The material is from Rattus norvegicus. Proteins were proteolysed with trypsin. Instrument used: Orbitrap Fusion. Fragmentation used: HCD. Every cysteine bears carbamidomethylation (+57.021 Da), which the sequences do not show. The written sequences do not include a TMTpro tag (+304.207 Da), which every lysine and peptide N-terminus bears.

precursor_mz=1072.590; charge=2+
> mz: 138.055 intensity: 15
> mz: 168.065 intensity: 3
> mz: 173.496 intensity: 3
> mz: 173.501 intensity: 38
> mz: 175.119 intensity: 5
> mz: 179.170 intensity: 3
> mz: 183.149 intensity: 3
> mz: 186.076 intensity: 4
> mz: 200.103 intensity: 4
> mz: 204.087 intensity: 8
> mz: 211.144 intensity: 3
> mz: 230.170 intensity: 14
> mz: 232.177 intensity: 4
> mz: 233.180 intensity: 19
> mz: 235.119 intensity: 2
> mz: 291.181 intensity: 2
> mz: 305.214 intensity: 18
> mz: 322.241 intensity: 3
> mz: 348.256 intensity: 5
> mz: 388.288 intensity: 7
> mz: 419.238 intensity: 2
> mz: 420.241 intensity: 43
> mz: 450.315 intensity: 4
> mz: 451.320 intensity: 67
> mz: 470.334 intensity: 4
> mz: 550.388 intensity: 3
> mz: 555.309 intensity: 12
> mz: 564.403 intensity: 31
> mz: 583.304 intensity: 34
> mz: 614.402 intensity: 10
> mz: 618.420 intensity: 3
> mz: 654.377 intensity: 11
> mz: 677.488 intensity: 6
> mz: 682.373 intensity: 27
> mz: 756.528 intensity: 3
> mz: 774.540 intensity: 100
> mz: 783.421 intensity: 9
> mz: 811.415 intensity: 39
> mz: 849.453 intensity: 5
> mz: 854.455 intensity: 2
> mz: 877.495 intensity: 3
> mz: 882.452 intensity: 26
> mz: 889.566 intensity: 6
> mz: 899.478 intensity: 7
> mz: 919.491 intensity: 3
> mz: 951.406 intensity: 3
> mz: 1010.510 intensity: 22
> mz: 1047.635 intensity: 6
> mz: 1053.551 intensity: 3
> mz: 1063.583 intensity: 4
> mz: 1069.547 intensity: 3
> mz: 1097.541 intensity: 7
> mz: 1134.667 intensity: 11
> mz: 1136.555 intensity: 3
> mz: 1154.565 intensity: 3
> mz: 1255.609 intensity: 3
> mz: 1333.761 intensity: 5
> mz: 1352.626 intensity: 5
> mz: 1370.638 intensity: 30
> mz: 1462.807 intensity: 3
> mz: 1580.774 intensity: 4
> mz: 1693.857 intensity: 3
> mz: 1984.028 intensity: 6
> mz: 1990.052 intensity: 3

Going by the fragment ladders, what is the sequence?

In neutral form, the 2+ precursor at m/z 1072.590 has a mass of 2143.165 Da.

The y-ion series, read from the C-terminus, with a start of 19.018 (water plus a proton):
y1 451.320: +432.302 = K(+304.21)
y2 564.403: +113.083 = L/I
y3 677.488: +113.085 = L/I
y4 774.540: +97.052 = P
y5 889.566: +115.026 = D
y7 1047.635: +158.069 = possibly A + S, or G + T
y8 1134.667: +87.032 = S
y10 1333.761: +199.094 = possibly A + Q
y11 1462.807: +129.046 = E
Subtract the last y ion from the whole peptide (MH+): 681.37 = a stretch of undetermined residues

Take a proton (1.007) as the start and read the b series from the N-terminus:
b1 420.241: +419.234 = D with the terminal +304.21
b2 583.304: +163.063 = Y
b3 682.373: +99.069 = V
b4 811.415: +129.042 = E
b5 882.452: +71.037 = A
b6 1010.510: +128.058 = Q
b7 1097.541: +87.031 = S
b8 1154.565: +57.024 = G
b9 1255.609: +101.044 = T
b10 1370.638: +115.029 = D
b12 1580.774: +210.136 = possibly L/I + P
b13 1693.857: +113.083 = L/I
Going from the last b ion to the whole peptide (MH+ minus water): 432.31 = K(+304.21)

The matched sequence, DYVEAQSGTDPLLK, has a theoretical mass of 2143.166 Da. These steps cannot tell L from I.

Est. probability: 99%
Peak labels: 183.15 internal PL-CO, 200.10 internal AQ, 211.14 internal PL, 305.21 intact tag, 420.24 b1, 451.32 y1, 555.31 a2, 564.40 y2, 583.30 b2, 654.38 a3, 677.49 y3, 682.37 b3, 756.53 y4-H2O, 774.54 y4, 783.42 a4, 811.42 b4, 854.46 y13-NH3(2+), 882.45 b5, 889.57 y5, 1010.51 b6, 1047.64 y7, 1063.58 p-H2O(2+), 1069.55 a7, 1097.54 b7, 1134.67 y8, 1136.56 b8-H2O, 1154.57 b8, 1255.61 b9, 1333.76 y10, 1352.63 b10-H2O, 1370.64 b10, 1462.81 y11, 1580.77 b12, 1693.86 b13